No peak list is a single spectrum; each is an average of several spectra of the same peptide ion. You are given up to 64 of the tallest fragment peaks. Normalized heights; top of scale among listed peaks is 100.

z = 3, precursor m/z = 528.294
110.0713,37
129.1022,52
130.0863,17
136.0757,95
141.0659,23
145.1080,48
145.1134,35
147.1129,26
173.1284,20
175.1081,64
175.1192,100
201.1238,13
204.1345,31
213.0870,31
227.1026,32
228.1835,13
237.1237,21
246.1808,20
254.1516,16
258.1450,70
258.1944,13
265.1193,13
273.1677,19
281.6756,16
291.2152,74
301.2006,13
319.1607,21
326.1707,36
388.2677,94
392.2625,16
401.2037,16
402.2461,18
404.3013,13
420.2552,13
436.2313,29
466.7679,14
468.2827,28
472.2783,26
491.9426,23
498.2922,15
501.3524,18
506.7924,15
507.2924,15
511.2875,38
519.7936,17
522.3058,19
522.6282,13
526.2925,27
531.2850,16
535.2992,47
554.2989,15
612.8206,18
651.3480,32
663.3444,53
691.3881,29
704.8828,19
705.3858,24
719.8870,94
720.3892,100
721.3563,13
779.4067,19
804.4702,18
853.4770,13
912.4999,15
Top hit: [+144.1021]-LTYEQIEK[+144.1021]DR [0.99]
Modifications: an iTRAQ 4-plex tag on the N-terminus and an iTRAQ 4-plex tag on K8
Chemical formula: C64[13C]6H115N17[15N]2O22
Cleavages seen: 8 of 9
Order not shown by the fragments: K8-D9
Peaks accounted for: imm Y at 136.0757; tag ion at 145.1080; y1 at 175.1192; b1 at 258.1944; y3++ at 281.6756; y6++ at 466.7679; b3 at 522.3058; y7++ at 531.2850; y8++ at 612.8206; b4 at 651.3480; y9++ at 663.3444; y4 at 691.3881; b9++ at 704.8828; b9++ isotope at 705.3858; b5 at 779.4067; y5 at 804.4702

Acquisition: The origin of the sample is Plasmodium falciparum. Fragmented using HCD.